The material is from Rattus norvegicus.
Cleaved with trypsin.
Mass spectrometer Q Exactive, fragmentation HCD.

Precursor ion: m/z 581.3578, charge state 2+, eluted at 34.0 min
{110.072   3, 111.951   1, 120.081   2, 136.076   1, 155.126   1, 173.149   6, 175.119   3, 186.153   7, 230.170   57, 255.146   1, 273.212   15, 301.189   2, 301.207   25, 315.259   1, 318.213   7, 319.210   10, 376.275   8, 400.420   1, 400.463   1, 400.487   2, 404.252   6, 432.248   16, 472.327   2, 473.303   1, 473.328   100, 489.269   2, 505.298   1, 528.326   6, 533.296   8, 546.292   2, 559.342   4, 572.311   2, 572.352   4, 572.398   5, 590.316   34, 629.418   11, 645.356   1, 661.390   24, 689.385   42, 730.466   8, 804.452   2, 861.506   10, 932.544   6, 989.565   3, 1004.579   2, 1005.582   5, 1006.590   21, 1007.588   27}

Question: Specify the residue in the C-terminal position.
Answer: Lysine [K].

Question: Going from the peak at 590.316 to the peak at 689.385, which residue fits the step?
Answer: The spacing comes out at 99.069. That corresponds to valine (V), residue mass 99.068.

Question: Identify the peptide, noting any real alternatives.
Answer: (+229.16)-AMTGVPK(+229.16) [99%]

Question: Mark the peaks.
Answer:
mz,ion
230.170,cleaved tag
273.212,a1
301.207,b1
376.275,y1
404.252,a2
432.248,b2
473.328,y2
505.298,a3
533.296,b3
572.311,b4-H2O
572.352,precursor-H2O++
572.398,y3
590.316,b4
629.418,y4
661.390,a5
689.385,b5
730.466,y5
861.506,y6

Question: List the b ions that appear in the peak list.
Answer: b1, b2, b3, b4 and b5.